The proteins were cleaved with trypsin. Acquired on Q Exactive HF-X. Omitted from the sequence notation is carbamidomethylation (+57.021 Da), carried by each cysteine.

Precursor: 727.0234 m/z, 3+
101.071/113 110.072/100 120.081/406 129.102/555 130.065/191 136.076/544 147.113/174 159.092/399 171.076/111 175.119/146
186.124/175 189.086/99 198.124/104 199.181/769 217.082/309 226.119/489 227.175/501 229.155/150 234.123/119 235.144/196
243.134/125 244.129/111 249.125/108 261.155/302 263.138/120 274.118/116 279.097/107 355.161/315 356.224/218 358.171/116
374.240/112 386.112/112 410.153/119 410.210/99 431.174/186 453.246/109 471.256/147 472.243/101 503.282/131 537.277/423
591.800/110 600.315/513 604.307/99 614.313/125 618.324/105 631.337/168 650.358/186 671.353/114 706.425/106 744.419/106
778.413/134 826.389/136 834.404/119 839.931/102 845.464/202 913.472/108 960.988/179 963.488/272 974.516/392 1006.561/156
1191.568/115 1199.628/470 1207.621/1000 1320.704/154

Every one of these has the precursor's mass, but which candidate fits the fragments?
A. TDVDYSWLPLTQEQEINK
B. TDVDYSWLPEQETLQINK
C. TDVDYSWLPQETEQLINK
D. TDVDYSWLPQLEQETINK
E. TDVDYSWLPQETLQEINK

Option E.

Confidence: 99%
Annotated peaks: y1 147.113; y2 261.155; y3 374.240; y4 503.282; y5 631.337; y6 744.419; y7 845.464; y8 974.516; y10 1199.628; y10(2+) 600.315; b2 217.082; b4 431.174; y1-H2O 129.102; y2-NH3 244.129; y5-NH3 614.313; y10-NH3(2+) 591.800; a2 189.086; internal-PQE 355.161; internal-QETL 472.243; immonium Q 101.071; immonium Y 136.076; immonium W 159.092